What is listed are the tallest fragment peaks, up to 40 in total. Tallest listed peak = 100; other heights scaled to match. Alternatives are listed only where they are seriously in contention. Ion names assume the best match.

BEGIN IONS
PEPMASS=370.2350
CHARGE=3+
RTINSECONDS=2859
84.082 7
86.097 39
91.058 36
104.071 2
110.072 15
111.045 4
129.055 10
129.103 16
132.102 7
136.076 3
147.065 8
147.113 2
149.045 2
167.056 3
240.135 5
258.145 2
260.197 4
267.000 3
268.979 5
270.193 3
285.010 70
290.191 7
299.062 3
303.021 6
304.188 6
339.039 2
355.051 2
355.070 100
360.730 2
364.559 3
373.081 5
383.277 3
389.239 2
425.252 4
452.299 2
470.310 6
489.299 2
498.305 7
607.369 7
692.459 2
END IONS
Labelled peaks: 132.102 [y1 +L] | 260.197 [y2 +K] | 389.239 [y3 +E] | 270.193 [b2 +RL] | 383.277 [b3 +L] | 470.310 [b4 +S] | 607.369 [b5 +H] | 304.188 [b5^2+] | 360.730 [b6^2+ +I] | 425.252 [b7^2+ +E] | 489.299 [b8^2+ +K] | 452.299 [b4-H2O] | 364.559 [prec-NH3^3+] | 84.082 [K-NH3 immonium] | 86.097 [L/I immonium] | 110.072 [H immonium]
Best candidate: RLLSHIEKL
How sure: confident, 98%
Modified residues: none
Calculated mass: 1107.6764 Da
Mass error: +6.1 ppm
Cleavages seen: 7 of 8
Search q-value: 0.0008
Protein: Cilium assembly protein DZIP1 (DZIP1, Q86YF9)
Location: 391-399
Organism: Homo sapiens
Order taken from the database: R1-L2

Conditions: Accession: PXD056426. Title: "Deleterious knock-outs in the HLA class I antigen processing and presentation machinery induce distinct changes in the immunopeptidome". Sample species: Homo sapiens. Recorded for this sample: strain: HAP1; material: cultured cells; extract: HLA class I immunopeptides (W6/32 immunoprecipitation). Protease digestion: not performed. Instrument = Q Exactive HF; fragmentation = HCD.